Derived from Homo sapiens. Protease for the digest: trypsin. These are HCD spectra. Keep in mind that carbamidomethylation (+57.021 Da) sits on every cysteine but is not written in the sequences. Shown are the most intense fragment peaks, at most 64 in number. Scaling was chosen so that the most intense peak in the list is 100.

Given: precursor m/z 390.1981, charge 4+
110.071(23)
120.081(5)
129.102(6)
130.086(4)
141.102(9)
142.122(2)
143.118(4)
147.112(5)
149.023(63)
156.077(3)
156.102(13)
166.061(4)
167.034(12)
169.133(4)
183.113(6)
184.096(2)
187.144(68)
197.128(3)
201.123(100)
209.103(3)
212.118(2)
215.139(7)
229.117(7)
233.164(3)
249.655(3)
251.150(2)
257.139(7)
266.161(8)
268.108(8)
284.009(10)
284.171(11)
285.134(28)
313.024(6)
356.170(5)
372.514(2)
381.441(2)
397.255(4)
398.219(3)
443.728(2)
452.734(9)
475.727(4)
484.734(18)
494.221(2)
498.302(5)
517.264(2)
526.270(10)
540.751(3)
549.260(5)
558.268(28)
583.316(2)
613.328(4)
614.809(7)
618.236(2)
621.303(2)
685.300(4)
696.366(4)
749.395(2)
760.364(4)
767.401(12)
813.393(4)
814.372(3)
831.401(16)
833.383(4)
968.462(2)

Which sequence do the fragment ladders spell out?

Neutral precursor mass: 1556.763 Da, from m/z 390.1981 at charge 4+.

y ladder (C-terminus first), start = water + proton (19.018):
y1 147.112: +128.094 = K
y2 284.171: +137.059 = H
y3 397.255: +113.084 = L/I
y4 498.302: +101.047 = T
y5 613.328: +115.026 = D
y6 760.364: +147.036 = M(+15.99)
y7 831.401: +71.037 = A
y8 968.462: +137.061 = H
Going from the last y ion to the whole peptide (MH+): 589.31 = a stretch of undetermined residues

Combined: <gap 589.31>HAM(+15.99)DTLHK. These steps give only the mass of each gap. Read L as L or I.

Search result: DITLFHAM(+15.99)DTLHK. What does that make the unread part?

The gap of 589.31 is DITLF, calculated 589.311.
The whole peptide comes to 1556.766 Da, against 1556.763 measured.

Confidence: 0.99
Labelled peaks:
ion	m/z
y1	147.112
y2	284.171
y3	397.255
y4	498.302
y4(2+)	249.655
y5	613.328
y6	760.364
y7	831.401
y8	968.462
y8(2+)	484.734
y9(2+)	558.268
y9(3+)	372.514
y10(2+)	614.809
b2	229.117
y1-H2O	129.102
y1-NH3	130.086
y2-H2O	266.161
y6-CH4SO	696.366
y7-CH4SO	767.401
y7-H2O	813.393
y7-NH3	814.372
y8-CH4SO(2+)	452.734
y8-H2O(2+)	475.727
y9-CH4SO(2+)	526.270
y9-H2O(2+)	549.260
a2	201.123
int(IT-CO)	187.144
int(IT-H2O)	197.128
int(HA)	209.103
int(IT)	215.139
int(LH)	251.150
int(FH-CO)	257.139
int(FH)	285.134
int(FHA)	356.170
int(LFH)	398.219
imm. H	110.071
imm. F	120.081